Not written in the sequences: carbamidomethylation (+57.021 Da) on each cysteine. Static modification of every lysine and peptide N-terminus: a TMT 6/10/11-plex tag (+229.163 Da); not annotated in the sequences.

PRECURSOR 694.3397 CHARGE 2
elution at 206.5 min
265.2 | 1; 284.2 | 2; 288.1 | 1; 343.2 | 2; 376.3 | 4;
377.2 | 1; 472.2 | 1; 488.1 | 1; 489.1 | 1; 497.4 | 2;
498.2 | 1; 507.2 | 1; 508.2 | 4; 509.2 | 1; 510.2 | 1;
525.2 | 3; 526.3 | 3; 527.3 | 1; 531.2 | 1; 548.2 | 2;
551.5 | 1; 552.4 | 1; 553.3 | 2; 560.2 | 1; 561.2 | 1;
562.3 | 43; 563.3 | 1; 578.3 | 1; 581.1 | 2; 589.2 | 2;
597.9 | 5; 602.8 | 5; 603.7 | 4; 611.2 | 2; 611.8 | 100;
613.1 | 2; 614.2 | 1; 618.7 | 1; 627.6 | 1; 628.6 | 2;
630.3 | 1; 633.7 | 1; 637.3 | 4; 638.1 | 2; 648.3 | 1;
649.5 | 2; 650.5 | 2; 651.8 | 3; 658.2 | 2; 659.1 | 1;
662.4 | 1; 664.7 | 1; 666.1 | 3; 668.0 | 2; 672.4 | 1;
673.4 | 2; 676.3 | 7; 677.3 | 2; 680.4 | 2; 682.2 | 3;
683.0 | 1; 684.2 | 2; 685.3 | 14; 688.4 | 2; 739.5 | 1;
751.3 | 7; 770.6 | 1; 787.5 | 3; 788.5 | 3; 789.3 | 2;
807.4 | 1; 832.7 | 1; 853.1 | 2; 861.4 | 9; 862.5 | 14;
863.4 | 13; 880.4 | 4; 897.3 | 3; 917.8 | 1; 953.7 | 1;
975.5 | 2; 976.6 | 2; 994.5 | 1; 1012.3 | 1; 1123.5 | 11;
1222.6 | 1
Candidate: GMYGIENEVF
Confidence: 99%
Runners-up: none found
Molecular formula: C60[13C]4H95N12[15N]O19S | Error: -3.2 ppm | Matched intensity: 16% | Cleavages seen: 3 of 9 | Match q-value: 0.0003 | From protein: L-lactate dehydrogenase B chain (Ldhb, P42123) | Protein positions: 280-289 | Measured neutral mass: 1386.665 Da | Order not shown by the fragments: G1-I5, N7-E8, V9-F10
Interpreted peaks: 508.2 y4+; 637.3 y5+; 751.3 b5+; 880.4 b6+; 1123.5 b8+; 862.5 b6-H2O+; 685.3 precursor-H2O++; 509.2 y4+ 13C

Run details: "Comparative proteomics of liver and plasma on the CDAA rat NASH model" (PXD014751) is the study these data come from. The analysed material came from Rattus norvegicus. Sample conditions: strain: Han Wistar (RjHan:WI); time: 12 weeks on diet; diet: CDAA and CSAA animals mixed in one TMT plex. enzyme=trypsin. Instrument: Orbitrap Fusion Lumos, CID. Fragment tolerance: 0.5 m/z.